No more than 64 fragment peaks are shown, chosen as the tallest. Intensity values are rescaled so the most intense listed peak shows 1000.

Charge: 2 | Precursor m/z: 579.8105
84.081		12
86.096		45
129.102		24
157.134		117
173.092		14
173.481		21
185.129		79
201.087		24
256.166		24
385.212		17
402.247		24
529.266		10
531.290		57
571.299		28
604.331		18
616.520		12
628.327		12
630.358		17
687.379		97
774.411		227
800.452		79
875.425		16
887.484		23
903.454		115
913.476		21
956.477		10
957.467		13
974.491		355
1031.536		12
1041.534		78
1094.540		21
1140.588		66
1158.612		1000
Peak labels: y3 (402.247), y4 (531.290), y5 (630.358), y6 (687.379), y7 (774.411), y8 (903.454), y9 (974.491), b2 (185.129), b3 (256.166), b4 (385.212), b6 (529.266), b7 (628.327), b9 (913.476), b10 (1041.534), y9-H2O (956.477), y9-NH3 (957.467), a2 (157.134), p-NH3²⁺ (571.299), p (1158.612), int AE-CO (173.092), int AE (201.087), immonium L/I (86.096)
Matches: {"AIAESGVERQV": "very high, 99%"}
Modifications: none | Calculated monoisotopic mass: 1157.6041 Da | Cleavages seen: 9 of 10 | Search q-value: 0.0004 | Protein match: Proteasome subunit beta type-6 (PSMB6, P28072) | Position in protein: 212-222 | Precursor neutral mass: 1157.606 Da | Order not shown by the fragments: A1-I2

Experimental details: Taxon: Homo sapiens. The sample: run type: fraction series; strain: SK-N-MC expressing HLA-A*02:01; material: cells; health: Ewing sarcoma; treatment: untreated; extract: HLA class I peptides (bb7.2 immunoprecipitation); fraction: 2. Which protease was used? None; the peptides were measured undigested. Mass spectrometer: Orbitrap Fusion.